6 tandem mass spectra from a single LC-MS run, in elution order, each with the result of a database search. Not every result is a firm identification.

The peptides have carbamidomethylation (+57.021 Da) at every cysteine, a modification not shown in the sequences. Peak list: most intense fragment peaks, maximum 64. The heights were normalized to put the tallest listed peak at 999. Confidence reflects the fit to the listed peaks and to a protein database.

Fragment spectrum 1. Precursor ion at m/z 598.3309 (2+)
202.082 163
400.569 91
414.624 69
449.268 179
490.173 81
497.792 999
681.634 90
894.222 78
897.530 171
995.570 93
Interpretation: SNPPQQIAGKR - 0.60
Precursor neutral mass: 1194.647 Da
Ions assigned: 497.792 -> y9^2+, 449.268 -> y8^2+, 897.530 -> y8, 202.082 -> b2

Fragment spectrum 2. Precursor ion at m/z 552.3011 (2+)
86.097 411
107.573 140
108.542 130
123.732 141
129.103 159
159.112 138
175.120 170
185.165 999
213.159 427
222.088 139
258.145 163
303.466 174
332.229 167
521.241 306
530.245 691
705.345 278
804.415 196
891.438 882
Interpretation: VLSVDEEKGK - 0.90
Modified residues: none
Theoretical neutral mass: 1102.5870 Da
Bonds covered: 4 of 9
Precursor neutral mass: 1102.588 Da
Residues whose order the peaks leave open: V1-L2, D5-E7, K8-K10
Ions assigned: 185.165 -> a2, 891.438 -> y8, 213.159 -> b2, 86.097 -> immonium L/I, 705.345 -> y6, 804.415 -> y7, 332.229 -> y3, 258.145 -> internal EK, 129.103 -> y1-H2O

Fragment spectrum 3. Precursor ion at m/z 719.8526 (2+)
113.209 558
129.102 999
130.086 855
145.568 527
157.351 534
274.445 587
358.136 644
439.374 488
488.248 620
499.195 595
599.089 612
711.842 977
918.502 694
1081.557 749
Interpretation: NDQYWDKDKVK - 0.60
Precursor neutral mass: 1437.691 Da
Ions assigned: 129.102 -> y1-H2O, 130.086 -> y1-NH3, 1081.557 -> y8, 918.502 -> y7, 358.136 -> b3

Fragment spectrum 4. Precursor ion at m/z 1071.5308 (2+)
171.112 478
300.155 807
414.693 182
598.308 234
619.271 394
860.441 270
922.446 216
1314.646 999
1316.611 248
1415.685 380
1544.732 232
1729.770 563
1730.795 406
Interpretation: AVEIGQETPDIELKGDNGEK - 0.90
Modified residues: none
Theoretical neutral mass: 2141.0488 Da
Bonds covered: 7 of 19
Precursor neutral mass: 2141.047 Da
Residues whose order the peaks leave open: A1-V2, I4-Q6, P9-E12, L13-K14, G15-K20
Ions assigned: 1314.646 -> y12, 300.155 -> b3, 171.112 -> b2, 619.271 -> y6, 1415.685 -> y13, 860.441 -> y8, 598.308 -> b6, 1544.732 -> y14

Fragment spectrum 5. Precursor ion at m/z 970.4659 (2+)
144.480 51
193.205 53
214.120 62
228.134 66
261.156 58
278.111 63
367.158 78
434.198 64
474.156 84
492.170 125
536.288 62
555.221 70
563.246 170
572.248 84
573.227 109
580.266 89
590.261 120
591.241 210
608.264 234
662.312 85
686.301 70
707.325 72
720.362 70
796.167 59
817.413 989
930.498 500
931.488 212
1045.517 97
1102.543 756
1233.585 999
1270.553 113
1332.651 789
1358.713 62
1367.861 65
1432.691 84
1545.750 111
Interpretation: SSGYNVVMGDLPGQGTTTR - 0.90
Modified residues: none
Theoretical neutral mass: 1938.9105 Da
Bonds covered: 8 of 18
Precursor neutral mass: 1938.917 Da
Residues whose order the peaks leave open: S1-Y4, N5-V6, G13-R19
Ions assigned: 1233.585 -> y12, 817.413 -> y8, 1332.651 -> y13, 1102.543 -> y11, 930.498 -> y9, 608.264 -> b6, 591.241 -> b6-NH3, 492.170 -> b5-NH3, 590.261 -> b6-H2O, 1545.750 -> y15, 1045.517 -> y10, 580.266 -> a6, 707.325 -> b7, 720.362 -> y7, 434.198 -> internal GYNV, 278.111 -> internal YN, 214.120 -> internal NV

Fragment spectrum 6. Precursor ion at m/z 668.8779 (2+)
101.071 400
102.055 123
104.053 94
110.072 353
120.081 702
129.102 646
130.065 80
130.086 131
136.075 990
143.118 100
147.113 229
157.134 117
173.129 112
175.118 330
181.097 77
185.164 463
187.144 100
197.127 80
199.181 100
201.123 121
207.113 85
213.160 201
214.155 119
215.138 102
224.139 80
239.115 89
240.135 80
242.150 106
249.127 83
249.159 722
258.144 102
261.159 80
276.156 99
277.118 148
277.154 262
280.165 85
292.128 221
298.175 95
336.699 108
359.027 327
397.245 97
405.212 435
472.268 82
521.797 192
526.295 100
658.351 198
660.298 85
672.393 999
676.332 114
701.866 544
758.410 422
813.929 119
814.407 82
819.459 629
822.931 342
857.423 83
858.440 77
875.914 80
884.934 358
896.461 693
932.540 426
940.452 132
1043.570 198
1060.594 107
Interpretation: LYQLFPSLVEK - 0.99
Modified residues: none
Theoretical neutral mass: 1335.7438 Da
Bonds covered: 6 of 10
Precursor neutral mass: 1335.741 Da
Residues whose order the peaks leave open: L1-Y2, P6-V9
Ions assigned: 672.393 -> y6, 136.075 -> immonium Y, 249.159 -> a2, 120.081 -> immonium F, 129.102 -> y1-H2O, 819.459 -> y7, 185.164 -> internal LV-CO, 405.212 -> b3, 932.540 -> y8, 101.071 -> immonium Q, 277.154 -> b2, 147.113 -> y1, 292.128 -> internal YQ, 213.160 -> internal LV, 1043.570 -> y9-NH3, 521.797 -> y9-H2O^2+, 130.086 -> y1-NH3, 102.055 -> immonium E, 201.123 -> internal SL, 214.155 -> internal QL-CO, 173.129 -> internal SL-CO, 336.699 -> y6^2+, 1060.594 -> y9, 242.150 -> internal QL, 258.144 -> y2-H2O, 276.156 -> y2, 397.245 -> internal PSLV, 298.175 -> internal PSL, 280.165 -> internal PSL-H2O, 261.159 -> internal LF

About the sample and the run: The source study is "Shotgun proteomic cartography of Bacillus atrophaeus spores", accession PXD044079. The sample comes from Bacillus atrophaeus ATCC 9372. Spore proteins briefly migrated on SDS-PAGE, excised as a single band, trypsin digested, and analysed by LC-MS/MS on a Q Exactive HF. Sample conditions: strain: ATCC 9372; material: spores; extract: SDS-PAGE single band, trypsin digest. Proteins were digested with trypsin. Mass spectrometer used: Q Exactive HF.